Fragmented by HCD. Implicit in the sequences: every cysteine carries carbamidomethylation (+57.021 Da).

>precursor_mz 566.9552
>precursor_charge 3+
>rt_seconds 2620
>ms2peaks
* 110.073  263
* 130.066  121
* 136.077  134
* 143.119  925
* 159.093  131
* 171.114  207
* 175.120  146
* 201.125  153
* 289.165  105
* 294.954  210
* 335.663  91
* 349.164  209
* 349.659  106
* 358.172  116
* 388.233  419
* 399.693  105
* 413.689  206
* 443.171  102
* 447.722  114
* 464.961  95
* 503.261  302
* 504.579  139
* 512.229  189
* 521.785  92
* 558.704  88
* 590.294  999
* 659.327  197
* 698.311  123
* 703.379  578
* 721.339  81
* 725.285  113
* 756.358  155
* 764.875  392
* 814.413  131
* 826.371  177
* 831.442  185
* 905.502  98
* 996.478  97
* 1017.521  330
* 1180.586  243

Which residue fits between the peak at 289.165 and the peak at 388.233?
Gap 99.068: valine (V), residue mass 99.068.

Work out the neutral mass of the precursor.
The neutral mass is 1697.844 Da, from (m/z − 1.00728) × 3.

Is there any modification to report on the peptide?
No reportable modification.

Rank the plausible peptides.
GLPNHYWQLSDVNR
Estimated confidence: 0.99
Other contenders: none close

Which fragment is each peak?
175.120 (y1 +R); 289.165 (y2 +N); 388.233 (y3 +V); 503.261 (y4 +D); 590.294 (y5 +S); 703.379 (y6 +L); 831.442 (y7 +Q); 1017.521 (y8 +W); 1180.586 (y9 +Y); 659.327 (y10^2 +H); 764.875 (y12^2 +PN); 171.114 (b2 +GL); 996.478 (b8); 814.413 (y7-17); 756.358 (y12-17^2); 143.119 (a2); 201.125 (int(LS)); 349.164 (int(PNH)); 512.229 (int(PNHY)); 698.311 (int(PNHYW)); 826.371 (int(PNHYWQ)); 110.073 (imm(H)); 136.077 (imm(Y)); 159.093 (imm(W))

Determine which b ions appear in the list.
b2 and b8.

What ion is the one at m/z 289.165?
It is y2 at m/z 289.165: the last 2 residues (NR), charge 1+.

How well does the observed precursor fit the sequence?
+9.6 ppm, based on a calculated m/z of 566.9497.

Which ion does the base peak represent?
That peak, m/z 590.294, is y5: the last 5 residues (SDVNR), charge 1+.